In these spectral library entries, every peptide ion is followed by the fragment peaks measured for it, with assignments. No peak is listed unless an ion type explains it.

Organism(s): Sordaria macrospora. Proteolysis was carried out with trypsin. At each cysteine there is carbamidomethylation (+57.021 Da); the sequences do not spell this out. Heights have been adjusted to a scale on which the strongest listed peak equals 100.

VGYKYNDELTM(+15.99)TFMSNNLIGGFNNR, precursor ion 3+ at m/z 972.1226
202.081(2) int. SN,
229.093(2) int. NN,
231.079(5) int. TM(+15.99)-H2O,
249.089(5) int. TM(+15.99),
289.162(4) y2,
292.166(3) a3,
403.204(8) y3,
429.209(3) int. SNNL,
550.273(4) y4,
607.293(18) y5,
611.312(3) b5,
647.291(5) y6-NH3,
664.315(100) y6,
725.352(3) b6,
777.398(64) y7,
840.386(7) b7,
890.487(17) y8,
969.429(11) b8,
1004.530(15) y9,
1082.513(17) b9,
1101.533(4) y10-NH3,
1118.563(15) y10,
1183.563(7) b10,
1188.582(6) y11-NH3,
1205.597(44) y11,
1319.620(4) y12-NH3,
1330.585(2) b11,
1336.640(28) y12,
1413.625(10) b12-H2O,
1483.706(12) y13
Confidence: 99%

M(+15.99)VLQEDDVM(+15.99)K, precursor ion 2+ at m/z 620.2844
86.095(14) immonium L/I,
101.072(4) immonium Q,
129.102(13) y1-H2O,
130.086(3) y1-NH3,
147.113(7) y1,
183.113(4) b2-CH4SO,
219.116(100) a2,
230.151(3) y2-CH4SO,
242.149(4) int. LQ,
247.111(39) b2,
276.136(3) y2-H2O,
294.148(12) y2,
296.198(9) b3-CH4SO,
360.195(26) b3,
393.216(7) y3,
508.247(6) y4,
623.267(9) y5,
688.312(11) y6-CH4SO,
752.314(21) y6,
816.373(12) y7-CH4SO,
862.357(9) y7-H2O,
863.343(20) y7-NH3,
880.371(20) y7,
929.458(29) y8-CH4SO,
993.452(40) y8
Confidence: 99%

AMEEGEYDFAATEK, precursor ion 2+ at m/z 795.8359
129.102(6) y1-H2O,
136.076(8) immonium Y,
147.113(10) y1,
175.090(87) a2,
187.071(19) int. EG,
203.085(61) b2,
213.086(5) int. TE-H2O,
231.097(12) int. TE,
233.094(6) int. ME-CO,
241.081(19) int. EE-H2O,
258.142(6) y2-H2O,
259.092(18) int. EE,
261.090(11) int. ME,
276.155(7) y2,
298.103(9) int. EEG-H2O,
316.113(7) int. EEG,
332.127(24) b3,
377.203(27) y3,
390.131(7) int. MEE,
430.229(5) y4-H2O,
448.240(32) y4,
461.168(7) b4,
519.278(27) y5,
666.345(40) y6,
781.371(43) y7,
944.436(75) y8,
1073.470(23) y9,
1112.482(10) y10-H2O,
1130.501(100) y10,
1241.535(16) y11-H2O,
1259.540(48) y11,
1370.580(13) y12-H2O,
1388.590(40) y12
Confidence: 99%